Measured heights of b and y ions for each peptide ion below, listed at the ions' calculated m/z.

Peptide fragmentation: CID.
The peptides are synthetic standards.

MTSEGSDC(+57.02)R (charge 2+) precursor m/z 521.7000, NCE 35
(175.12,5.11) "y1"
(233.10,19.13) "b2"
(269.11,2.00) "y4++"
(320.13,3.24) "b3"
(335.15,37.33) "y2"
(405.66,15.26) "y7++"
(449.17,16.78) "b4"
(450.18,10.58) "y3"
(456.18,14.64) "y8++"
(537.21,10.22) "y4"
(594.23,45.07) "y5"
(708.25,32.18) "b7"
(723.27,22.05) "y6"
(810.30,100.00) "y7"
(868.28,4.51) "b8"
(911.35,12.63) "y8"

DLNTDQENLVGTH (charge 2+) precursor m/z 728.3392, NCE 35
(229.12,7.53) "b2"
(257.12,5.50) "y2"
(314.15,100.00) "y3"
(343.16,12.23) "b3"
(385.20,1.04) "y7++"
(413.21,59.42) "y4"
(444.21,25.44) "b4"
(449.22,0.63) "y8++"
(506.74,3.05) "y9++"
(526.30,30.00) "y5"
(557.26,8.56) "y10++"
(559.24,23.19) "b5"
(614.28,96.00) "y11++"
(640.34,63.38) "y6"
(687.29,32.47) "b6"
(769.38,50.05) "y7"
(816.34,23.69) "b7"
(897.44,56.64) "y8"
(930.38,13.10) "b8"
(1012.47,88.38) "y9"
(1043.46,48.61) "b9"
(1113.52,60.64) "y10"
(1142.53,93.16) "b10"
(1199.55,3.92) "b11"
(1227.56,16.14) "y11"
(1300.60,11.08) "b12"

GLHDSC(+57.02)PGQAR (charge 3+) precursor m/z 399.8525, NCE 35
(171.11,0.14) "b2"
(175.12,0.79) "y1"
(187.61,0.38) "y3++"
(212.10,0.05) "b4++"
(246.16,7.52) "y2"
(255.62,3.62) "b5++"
(264.65,100.00) "y5++"
(308.17,0.68) "b3"
(335.63,71.88) "b6++"
(344.66,0.95) "y6++"
(374.21,14.78) "y3"
(384.16,11.28) "b7++"
(388.18,3.71) "y7++"
(412.67,11.37) "b8++"
(423.20,1.86) "b4"
(431.24,16.86) "y4"
(476.70,7.89) "b9++"
(510.23,1.48) "b5"
(512.22,2.51) "b10++"
(514.22,0.99) "y9++"
(528.29,76.07) "y5"
(670.26,29.37) "b6"
(824.34,0.51) "b8"

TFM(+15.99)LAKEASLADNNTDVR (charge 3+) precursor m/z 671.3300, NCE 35
(195.11,0.17) "y3++"
(249.12,3.45) "b2"
(274.19,24.85) "y2"
(302.66,0.80) "y5++"
(359.68,3.36) "y6++"
(389.21,9.66) "y3"
(396.16,5.57) "b3"
(417.19,4.55) "y7++"
(419.21,1.86) "b7++"
(452.71,12.81) "y8++"
(454.73,7.43) "b8++"
(490.26,20.28) "y4"
(498.25,11.29) "b9++"
(509.24,10.74) "b4"
(509.25,10.74) "y9++"
(552.77,12.34) "y10++"
(554.79,38.33) "b10++"
(580.28,11.54) "b5"
(588.29,6.35) "y11++"
(590.31,76.76) "b11++"
(604.30,21.40) "y5"
(647.82,43.75) "b12++"
(652.81,20.70) "y12++"
(704.84,20.74) "b13++"
(708.37,4.03) "b6"
(716.85,8.20) "y13++"
(718.35,26.68) "y6"
(752.37,7.86) "y14++"
(761.86,18.44) "b14++"
(808.92,4.65) "y15++"
(812.39,15.55) "b15++"
(833.37,100.00) "y7"
(837.42,4.42) "b7"
(869.90,32.76) "b16++"
(882.43,34.35) "y16++"
(904.41,54.69) "y8"
(908.45,14.82) "b8"
(919.44,25.12) "b17++"
(995.49,17.87) "b9"
(1017.50,3.98) "y9"
(1104.53,4.08) "y10"
(1108.57,19.04) "b10"
(1175.57,0.74) "y11"
(1179.61,4.35) "b11"
(1294.63,4.10) "b12"
(1304.61,0.42) "y12"

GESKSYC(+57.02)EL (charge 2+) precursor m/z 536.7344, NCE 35
(187.07,24.24) "b2"
(261.14,18.85) "y2"
(274.10,10.80) "b3"
(402.20,21.31) "b4"
(406.67,4.43) "b7++"
(421.18,55.62) "y3"
(443.70,7.52) "y7++"
(471.19,100.00) "b8++"
(489.23,32.25) "b5"
(508.22,28.83) "y8++"
(584.24,10.38) "y4"
(652.29,60.74) "b6"
(671.27,21.64) "y5"
(799.37,14.26) "y6"
(812.32,87.65) "b7"
(886.40,96.04) "y7"
(941.37,94.04) "b8"

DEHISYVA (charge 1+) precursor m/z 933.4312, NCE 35
(382.14,11.30) "b3"
(495.22,16.96) "b4"
(552.30,0.75) "y5"
(582.25,11.78) "b5"
(689.36,5.80) "y6"
(745.32,27.20) "b6"
(818.40,2.84) "y7"
(844.38,100.00) "b7"

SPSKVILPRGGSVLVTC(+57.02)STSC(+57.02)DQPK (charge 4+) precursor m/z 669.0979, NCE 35
(244.13,9.76) "y4++"
(244.17,9.76) "y2"
(324.14,0.45) "y5++"
(326.87,0.37) "b9+++"
(363.23,0.90) "b7++"
(364.89,0.28) "b11+++"
(367.66,1.97) "y6++"
(372.22,3.02) "y3"
(400.22,0.88) "b4"
(411.76,0.46) "b8++"
(418.18,2.29) "y7++"
(426.92,0.21) "b13+++"
(461.70,3.57) "y8++"
(464.62,0.79) "b14+++"
(487.25,5.06) "y4"
(497.64,11.50) "b15+++"
(499.29,1.42) "b5"
(531.32,27.76) "b16+++"
(541.72,9.74) "y9++"
(546.83,1.60) "b11++"
(584.67,6.51) "b17+++"
(590.35,3.63) "b12++"
(592.24,13.01) "y10++"
(612.37,6.46) "b6"
(613.68,5.84) "b18+++"
(617.96,2.70) "y17+++"
(639.88,6.87) "b13++"
(641.77,100.00) "y11++"
(647.28,19.59) "y5"
(647.36,19.59) "b19+++"
(650.31,32.32) "y18+++"
(688.01,1.78) "y19+++"
(696.42,27.61) "b14++"
(698.32,1.11) "y12++"
(725.46,3.44) "b7"
(729.71,4.32) "b21+++"
(734.31,20.37) "y6"
(745.96,64.16) "b15++"
(758.72,3.45) "y21+++"
(768.06,9.63) "b22+++"
(791.37,2.89) "y14++"
(796.48,19.81) "b16++"
(801.42,12.23) "y22+++"
(810.74,53.12) "b23+++"
(819.88,2.37) "y15++"
(822.51,1.39) "b8"
(830.43,1.70) "y23+++"
(835.36,14.11) "y7"
(848.39,0.73) "y16++"
(862.78,2.14) "y24+++"
(876.50,6.88) "b17++"
(920.01,8.09) "b18++"
(922.39,11.05) "y8"
(926.44,0.46) "y17++"
(970.54,4.08) "b19++"
(978.61,0.46) "b9"
(1014.05,2.40) "b20++"
(1035.63,0.55) "b10"
(1082.42,4.36) "y9"
(1094.07,0.41) "b21++"
(1151.58,0.15) "b22++"
(1183.47,1.57) "y10"
(1391.84,0.27) "b14"

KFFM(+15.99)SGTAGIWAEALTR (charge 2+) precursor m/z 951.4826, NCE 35
(276.17,3.65) "y2"
(276.17,3.65) "b2"
(389.25,5.23) "y3"
(423.24,4.69) "b3"
(460.29,27.66) "y4"
(544.30,1.40) "y10++"
(570.27,3.55) "b4"
(589.33,18.99) "y5"
(623.33,2.71) "y12++"
(657.31,6.77) "b5"
(657.32,6.77) "b12++"
(660.37,31.37) "y6"
(714.33,6.05) "b6"
(721.84,2.17) "b13++"
(740.37,10.21) "y14++"
(757.36,4.67) "b14++"
(813.90,9.91) "y15++"
(813.90,9.91) "b15++"
(815.38,13.66) "b7"
(846.45,84.28) "y7"
(864.43,11.65) "b16++"
(886.41,27.93) "b8"
(887.44,50.05) "y16++"
(959.53,19.90) "y8"
(1016.55,100.00) "y9"
(1056.52,21.88) "b10"
(1087.59,52.64) "y10"
(1188.64,26.68) "y11"
(1242.60,11.00) "b11"
(1245.66,39.87) "y12"
(1313.63,11.30) "b12"
(1332.69,59.91) "y13"
(1442.68,15.34) "b13"
(1479.73,18.31) "y14"
(1513.71,6.30) "b14"
(1626.79,25.00) "y15"
(1626.80,25.00) "b15"
(1727.85,8.42) "b16"
(1773.86,6.11) "y16"

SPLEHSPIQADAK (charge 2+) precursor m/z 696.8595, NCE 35
(218.15,17.77) "y2"
(298.18,7.40) "b3"
(323.18,0.40) "y6++"
(326.16,0.73) "b6++"
(333.18,6.58) "y3"
(404.21,9.38) "y4"
(427.22,27.44) "b4"
(483.75,18.52) "y9++"
(495.26,4.33) "b9++"
(530.77,11.81) "b10++"
(532.27,13.43) "y5"
(548.28,19.92) "y10++"
(564.28,35.50) "b5"
(588.29,10.02) "b11++"
(604.82,48.61) "y11++"
(623.81,7.57) "b12++"
(645.36,4.09) "y6"
(651.31,39.38) "b6"
(653.34,20.94) "y12++"
(742.41,74.51) "y7"
(748.36,1.47) "b7"
(829.44,100.00) "y8"
(861.45,14.55) "b8"
(966.50,94.14) "y9"
(989.51,13.24) "b9"
(1060.54,12.56) "b10"
(1095.54,33.03) "y10"
(1175.57,67.14) "b11"
(1208.63,7.70) "y11"
(1246.61,15.62) "b12"

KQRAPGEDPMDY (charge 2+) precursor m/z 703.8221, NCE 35
(257.16,0.70) "b2"
(297.11,1.85) "y2"
(384.21,0.79) "b7++"
(413.26,1.89) "b3"
(428.15,2.10) "y3"
(441.73,3.44) "b8++"
(484.30,5.61) "b4"
(490.25,1.22) "b9++"
(525.20,52.29) "y4"
(555.77,10.64) "b10++"
(575.75,0.44) "y10++"
(581.35,1.65) "b5"
(613.29,83.89) "b11++"
(638.37,1.11) "b6"
(639.77,3.20) "y11++"
(640.23,5.79) "y5"
(767.42,8.73) "b7"
(769.27,0.47) "y6"
(826.29,0.71) "y7"
(882.44,100.00) "b8"
(923.35,7.44) "y8"
(979.50,0.32) "b9"
(994.38,2.53) "y9"
(1110.54,1.58) "b10"
(1150.48,4.31) "y10"
(1225.56,0.57) "b11"
(1278.54,3.42) "y11"

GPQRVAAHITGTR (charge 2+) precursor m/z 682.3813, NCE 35
(276.17,7.44) "y2"
(283.14,0.60) "b3"
(305.18,1.37) "b6++"
(333.19,14.50) "y3"
(378.21,3.89) "y7++"
(409.23,39.40) "b8++"
(434.24,28.15) "y4"
(439.24,39.79) "b4"
(463.26,4.54) "y9++"
(465.77,42.04) "b9++"
(516.29,23.88) "b10++"
(538.31,36.16) "b5"
(541.31,31.81) "y10++"
(544.80,21.45) "b11++"
(547.32,32.42) "y5"
(595.33,24.30) "b12++"
(605.34,24.98) "y11++"
(609.35,48.36) "b6"
(684.38,3.23) "y6"
(755.42,53.12) "y7"
(817.44,44.53) "b8"
(826.45,100.00) "y8"
(925.52,93.26) "y9"
(930.53,45.58) "b9"
(1031.57,6.88) "b10"
(1088.60,8.20) "b11"
(1189.64,34.03) "b12"
(1209.68,5.03) "y11"
(1306.73,0.59) "y12"